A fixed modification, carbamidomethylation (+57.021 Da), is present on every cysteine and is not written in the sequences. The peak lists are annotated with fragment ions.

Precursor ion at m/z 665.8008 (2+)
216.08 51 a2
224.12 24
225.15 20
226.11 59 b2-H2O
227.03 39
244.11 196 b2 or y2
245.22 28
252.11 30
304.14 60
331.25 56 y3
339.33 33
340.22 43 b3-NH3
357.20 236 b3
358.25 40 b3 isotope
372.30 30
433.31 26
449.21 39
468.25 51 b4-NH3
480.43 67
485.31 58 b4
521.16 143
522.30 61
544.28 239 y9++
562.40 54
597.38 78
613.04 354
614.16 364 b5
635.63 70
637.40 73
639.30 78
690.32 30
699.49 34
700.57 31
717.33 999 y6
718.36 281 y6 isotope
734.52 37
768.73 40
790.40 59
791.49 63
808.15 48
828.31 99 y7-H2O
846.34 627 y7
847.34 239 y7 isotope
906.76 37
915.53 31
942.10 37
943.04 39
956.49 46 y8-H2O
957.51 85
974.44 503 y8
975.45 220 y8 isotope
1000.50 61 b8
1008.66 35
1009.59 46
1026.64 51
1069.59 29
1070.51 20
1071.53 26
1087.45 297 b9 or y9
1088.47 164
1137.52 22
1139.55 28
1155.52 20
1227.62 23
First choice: NELQEPCESPK, firm, 99%
Modified residues: only the fixed ones
Error: -0.0 ppm
Precursor neutral mass: 1329.587 Da
Order taken from the database: N1-E2, P6-E8, S9-K11

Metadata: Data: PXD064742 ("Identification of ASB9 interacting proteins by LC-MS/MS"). The sample was taken from Mus musculus. Sample details: material: testis lysate; treatment: immunoprecipitation with anti-ASB9 antibody; extract: ASB9 immunoprecipitate, in-gel digest. The digestion used trypsin. Spectrometer: LTQ Orbitrap Velos. Fragment m/z values are accurate only to about 0.5.